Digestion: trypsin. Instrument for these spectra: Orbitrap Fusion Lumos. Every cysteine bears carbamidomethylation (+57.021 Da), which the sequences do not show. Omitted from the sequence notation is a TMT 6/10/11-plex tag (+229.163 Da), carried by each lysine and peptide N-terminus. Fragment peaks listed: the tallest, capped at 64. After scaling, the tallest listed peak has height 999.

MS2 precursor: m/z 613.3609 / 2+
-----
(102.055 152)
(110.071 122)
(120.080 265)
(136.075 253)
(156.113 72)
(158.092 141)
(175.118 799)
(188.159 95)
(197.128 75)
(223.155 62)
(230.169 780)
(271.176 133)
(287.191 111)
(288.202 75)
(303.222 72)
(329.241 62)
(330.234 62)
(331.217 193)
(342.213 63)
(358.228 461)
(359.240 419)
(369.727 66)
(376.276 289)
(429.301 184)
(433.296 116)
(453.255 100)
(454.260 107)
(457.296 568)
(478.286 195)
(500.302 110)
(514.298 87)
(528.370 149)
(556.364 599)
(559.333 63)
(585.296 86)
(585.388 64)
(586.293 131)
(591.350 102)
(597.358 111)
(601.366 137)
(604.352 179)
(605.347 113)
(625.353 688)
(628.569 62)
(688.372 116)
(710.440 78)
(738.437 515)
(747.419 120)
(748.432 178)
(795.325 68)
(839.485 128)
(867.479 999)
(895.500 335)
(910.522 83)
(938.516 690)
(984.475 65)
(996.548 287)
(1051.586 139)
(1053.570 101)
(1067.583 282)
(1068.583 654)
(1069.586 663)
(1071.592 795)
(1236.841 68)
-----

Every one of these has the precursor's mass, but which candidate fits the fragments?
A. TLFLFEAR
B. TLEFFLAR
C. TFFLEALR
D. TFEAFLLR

Final answer: C, TFFLEALR. Matched b and y ions by option: 4 for A, 6 for B, 12 for C and 8 for D.

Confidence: firm
Fragment assignments: y1 +R at 175.118, y2 +L at 288.202, y3 +A at 359.240, y5 +LE at 601.366, y6 +F at 748.432, y7 +F at 895.500, b1 +T at 331.217, b2 +F at 478.286, b3 +F at 625.353, b4 +L at 738.437, b5 +E at 867.479, b6 +A at 938.516, y1-NH3 at 158.092, y2-NH3 at 271.176, y3-NH3 at 342.213, a1 at 303.222, a3 at 597.358, a4 at 710.440, a5 at 839.485, a6 at 910.522, parent-H2O^2+ at 604.352, immonium E at 102.055, immonium F at 120.080, cleaved tag at 230.169